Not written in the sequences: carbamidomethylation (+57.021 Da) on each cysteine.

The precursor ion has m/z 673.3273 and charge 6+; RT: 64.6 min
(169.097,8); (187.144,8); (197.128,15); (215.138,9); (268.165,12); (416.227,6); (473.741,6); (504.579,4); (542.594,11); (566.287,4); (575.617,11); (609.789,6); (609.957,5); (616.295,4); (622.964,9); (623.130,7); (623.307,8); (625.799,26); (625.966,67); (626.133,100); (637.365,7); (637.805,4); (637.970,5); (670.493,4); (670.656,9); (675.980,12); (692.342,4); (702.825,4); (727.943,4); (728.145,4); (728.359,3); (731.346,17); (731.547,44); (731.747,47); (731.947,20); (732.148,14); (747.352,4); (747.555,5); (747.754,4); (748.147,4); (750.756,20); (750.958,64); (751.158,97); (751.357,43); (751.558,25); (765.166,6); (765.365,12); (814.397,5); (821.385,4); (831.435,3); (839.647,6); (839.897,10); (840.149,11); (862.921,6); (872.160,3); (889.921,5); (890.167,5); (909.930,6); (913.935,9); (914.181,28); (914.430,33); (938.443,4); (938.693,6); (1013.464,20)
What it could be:
  LTAPPAEPAARPEASAHENVPNSSHVDVEDDGHSIYVR (prob. 60%)
Neutral mass: 4033.920 Da
Marked peaks:
(169.097,8) "unknown"; (187.144,8) "a(2)"; (197.128,15) "b(2)-H2O"; (215.138,9) "b(2)"; (268.165,12) "b(3)-H2O"; (416.227,6) "y(7)++"; (473.741,6) "y(8)++"; (504.579,4) "unknown"; (542.594,11) "unknown"; (566.287,4) "unknown"; (575.617,11) "unknown"; (609.789,6) "unknown"; (609.957,5) "unknown"; (616.295,4) "unknown"; (622.964,9) "unknown"; (623.130,7) "unknown"; (623.307,8) "unknown"; (625.799,26) "y(35)^6"; (625.966,67) "y(35)^6 M+1"; (626.133,100) "y(35)^6 M+2"; (637.365,7) "y(5)"; (637.805,4) "unknown"; (637.970,5) "unknown"; (670.493,4) "precursor-NH3^6"; (670.656,9) "precursor-NH3^6 M+1"; (675.980,12) "y(18)+++"; (692.342,4) "unknown"; (702.825,4) "y(12)++"; (727.943,4) "unknown"; (728.145,4) "unknown"; (728.359,3) "unknown"; (731.346,17) "unknown"; (731.547,44) "unknown"; (731.747,47) "unknown"; (731.947,20) "unknown"; (732.148,14) "unknown"; (747.352,4) "unknown"; (747.555,5) "unknown"; (747.754,4) "unknown"; (748.147,4) "unknown"; (750.756,20) "unknown"; (750.958,64) "unknown"; (751.158,97) "unknown"; (751.357,43) "unknown"; (751.558,25) "unknown"; (765.166,6) "unknown"; (765.365,12) "unknown"; (814.397,5) "unknown"; (821.385,4) "unknown"; (831.435,3) "unknown"; (839.647,6) "unknown"; (839.897,10) "unknown"; (840.149,11) "unknown"; (862.921,6) "unknown"; (872.160,3) "unknown"; (889.921,5) "unknown"; (890.167,5) "unknown"; (909.930,6) "unknown"; (913.935,9) "unknown"; (914.181,28) "unknown"; (914.430,33) "unknown"; (938.443,4) "unknown"; (938.693,6) "unknown"; (1013.464,20) "y(18)++"

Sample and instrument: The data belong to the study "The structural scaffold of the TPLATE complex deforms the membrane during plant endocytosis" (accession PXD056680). The sample derives from Arabidopsis thaliana. The digesting enzyme was trypsin.